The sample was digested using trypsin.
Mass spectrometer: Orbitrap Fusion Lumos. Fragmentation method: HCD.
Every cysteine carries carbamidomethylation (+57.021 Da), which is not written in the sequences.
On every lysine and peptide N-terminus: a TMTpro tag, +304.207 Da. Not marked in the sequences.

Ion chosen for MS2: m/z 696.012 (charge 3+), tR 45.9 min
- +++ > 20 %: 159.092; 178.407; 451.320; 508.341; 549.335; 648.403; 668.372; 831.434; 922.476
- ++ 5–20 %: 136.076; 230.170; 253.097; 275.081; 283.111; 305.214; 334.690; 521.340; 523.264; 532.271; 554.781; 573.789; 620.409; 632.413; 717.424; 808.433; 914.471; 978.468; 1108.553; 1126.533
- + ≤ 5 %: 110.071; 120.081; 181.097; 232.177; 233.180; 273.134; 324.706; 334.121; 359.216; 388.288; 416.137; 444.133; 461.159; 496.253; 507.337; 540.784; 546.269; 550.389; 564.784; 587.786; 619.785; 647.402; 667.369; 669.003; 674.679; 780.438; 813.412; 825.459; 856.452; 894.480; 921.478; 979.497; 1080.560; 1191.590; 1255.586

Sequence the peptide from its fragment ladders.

Precursor: m/z 696.012; charge: 3+; neutral mass: 2085.014 Da.

y ladder, read from the C-terminal end, beginning with water plus a proton (19.018):
y1 451.320: +432.302 = K(+304.21)
y2 508.341: +57.021 = G
y3 668.372: +160.031 = C(+57.02)
y4 831.434: +163.062 = Y
y5 978.468: +147.034 = M(+15.99)
Last y ion to whole peptide (MH+): 1107.55 = a gap, not read here

The b ladder begins at 1.007 (a proton) and is read from the N-terminus:
b2 549.335: +548.328 = possibly F + P, or L/I + M, after taking off the terminal +304.21
b3 648.403: +99.068 = V
b4 808.433: +160.030 = C(+57.02)
b5 922.476: +114.043 = N
b6 1108.553: +186.077 = W
b7 1255.586: +147.033 = M(+15.99)

Reading, N- to C-terminus: [548.328]VCNWM[+15.9949]YCGK (unresolved stretches are given as masses).

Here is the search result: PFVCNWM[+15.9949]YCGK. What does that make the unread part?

548.328: [+304.2071]-PF, 548.328 by calculation
The peptide's calculated mass is 2085.013 Da.

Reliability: high, 99%
Assignments: 451.32 is y1, 508.34 is y2, 668.37 is y3, 334.69 is y3²⁺, 831.43 is y4, 978.47 is y5, 549.34 is b2, 648.40 is b3, 808.43 is b4, 922.48 is b5, 1108.55 is b6, 1255.59 is b7, 914.47 is y5-CH4SO, 1191.59 is b7-CH4SO, 521.34 is a2, 620.41 is a3, 780.44 is a4, 894.48 is a5, 1080.56 is a6, 674.68 is precursor-CH4SO³⁺, 275.08 is internal CN, 334.12 is internal WM[+15.9949], 461.16 is internal CNW, 120.08 is immonium F, 136.08 is immonium Y, 159.09 is immonium W, 305.21 is cleaved tag